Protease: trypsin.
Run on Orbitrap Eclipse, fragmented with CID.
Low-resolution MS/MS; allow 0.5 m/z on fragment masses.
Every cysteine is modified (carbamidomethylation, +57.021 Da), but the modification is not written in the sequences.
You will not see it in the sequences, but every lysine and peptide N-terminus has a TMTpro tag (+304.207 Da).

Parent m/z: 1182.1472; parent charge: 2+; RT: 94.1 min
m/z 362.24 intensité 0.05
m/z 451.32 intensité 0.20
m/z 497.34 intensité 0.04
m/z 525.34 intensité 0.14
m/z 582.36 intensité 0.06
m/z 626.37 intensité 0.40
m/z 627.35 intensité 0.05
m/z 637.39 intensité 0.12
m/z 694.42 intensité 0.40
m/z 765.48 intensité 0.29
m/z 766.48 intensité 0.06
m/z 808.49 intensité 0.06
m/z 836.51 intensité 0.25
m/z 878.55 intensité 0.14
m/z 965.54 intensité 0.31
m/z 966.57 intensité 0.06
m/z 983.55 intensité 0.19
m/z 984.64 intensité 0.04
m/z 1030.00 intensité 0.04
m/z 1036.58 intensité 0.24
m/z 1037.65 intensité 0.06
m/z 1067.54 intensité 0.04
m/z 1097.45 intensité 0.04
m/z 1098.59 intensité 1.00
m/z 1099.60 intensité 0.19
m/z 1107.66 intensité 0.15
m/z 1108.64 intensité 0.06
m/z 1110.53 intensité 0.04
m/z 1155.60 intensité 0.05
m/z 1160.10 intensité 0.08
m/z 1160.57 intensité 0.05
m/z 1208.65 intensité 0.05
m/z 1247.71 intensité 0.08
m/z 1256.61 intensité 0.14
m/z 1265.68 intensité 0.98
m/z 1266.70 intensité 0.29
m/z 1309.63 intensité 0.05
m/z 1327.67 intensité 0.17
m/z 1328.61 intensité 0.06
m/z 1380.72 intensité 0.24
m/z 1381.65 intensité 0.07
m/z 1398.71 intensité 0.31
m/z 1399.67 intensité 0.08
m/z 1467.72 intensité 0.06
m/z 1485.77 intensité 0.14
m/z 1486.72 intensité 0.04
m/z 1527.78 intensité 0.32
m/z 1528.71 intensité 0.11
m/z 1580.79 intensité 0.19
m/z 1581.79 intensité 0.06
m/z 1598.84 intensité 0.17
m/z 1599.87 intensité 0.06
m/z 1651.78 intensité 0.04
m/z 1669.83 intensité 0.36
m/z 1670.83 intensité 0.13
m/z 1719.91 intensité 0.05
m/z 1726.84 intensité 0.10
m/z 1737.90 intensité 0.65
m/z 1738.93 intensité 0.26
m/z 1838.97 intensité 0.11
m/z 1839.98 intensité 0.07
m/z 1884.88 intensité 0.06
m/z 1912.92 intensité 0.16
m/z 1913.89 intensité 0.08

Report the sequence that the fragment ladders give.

For precursor m/z 1182.1472 and charge 2+: neutral mass 2362.280 Da.

The y-ion series, read from the C-terminus, with a start of 19.018 (water plus a proton):
y1 451.32: +432.30 = K(+304.21)
y2 637.39: +186.07 = W
y3 694.42: +57.03 = G
y4 765.48: +71.06 = A
y5 878.55: +113.07 = L/I
y6 965.54: +86.99 = S
y7 1036.58: +71.04 = A
y8 1107.66: +71.08 = A
y9 1208.65: +100.99 = T
y10 1265.68: +57.03 = G
y11 1380.72: +115.04 = D
y12 1527.78: +147.06 = F
y14 1737.90: +210.12 = a gap that may be L/I + P (this step gives no order)
y15 1838.97: +101.07 = T
MH+ minus the last y ion: 524.32 = a gap that may be G + Y, after taking off the terminal +304.21 (this step gives no order)

b series | from N-terminus | start H+ (1.007):
b1 362.24: +361.23 = G with the terminal +304.21
b2 525.34: +163.10 = Y
b3 626.37: +101.03 = T
b5 836.51: +210.14 = a gap that may be L/I + P (this step gives no order)
b6 983.55: +147.04 = F
b7 1098.59: +115.04 = D
b8 1155.60: +57.01 = G
b9 1256.61: +101.01 = T
b10 1327.67: +71.06 = A
b11 1398.71: +71.04 = A
b12 1485.77: +87.06 = S
b13 1598.84: +113.07 = L/I
b14 1669.83: +70.99 = A
b15 1726.84: +57.01 = G
b16 1912.92: +186.08 = W
MH+ less water exceeds the last b ion by 432.36, corresponding to K(+304.21)

Reading, N- to C-terminus: GYT<gap 210.14>FDGTAASLAGWK (unresolved stretches are given as masses). Any L could be I.

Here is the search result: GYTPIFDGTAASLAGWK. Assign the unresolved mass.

Gap 210.14 -> PI (210.137)
Its calculated mass is 2362.282 Da, and the precursor gives 2362.280.

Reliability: confident, 99%
Explained peaks: y1 451.32; y2 637.39; y3 694.42; y4 765.48; y5 878.55; y6 965.54; y7 1036.58; y8 1107.66; y9 1208.65; y10 1265.68; y11 1380.72; y12 1527.78; y14 1737.90; y15 1838.97; b1 362.24; b2 525.34; b3 626.37; b5 836.51; b6 983.55; b7 1098.59; b8 1155.60; b9 1256.61; b10 1327.67; b11 1398.71; b12 1485.77; b13 1598.84; b14 1669.83; b15 1726.84; b16 1912.92; y10-H2O 1247.71; y14-H2O 1719.91; b10-H2O 1309.63; b12-H2O 1467.72; b13-H2O 1580.79; b14-H2O 1651.78; a2 497.34; a5 808.49; a16 1884.88; b3 iso1 627.35; y4 iso1 766.48; y6 iso1 966.57; b6 iso1 984.64; y7 iso1 1037.65; b7 iso1 1099.60; y8 iso1 1108.64; y10 iso1 1266.70; b10 iso1 1328.61; y11 iso1 1381.65; b11 iso1 1399.67; b12 iso1 1486.72; y12 iso1 1528.71; b13-H2O iso1 1581.79; b13 iso1 1599.87; b14 iso1 1670.83; y14 iso1 1738.93; y15 iso1 1839.98; b16 iso1 1913.89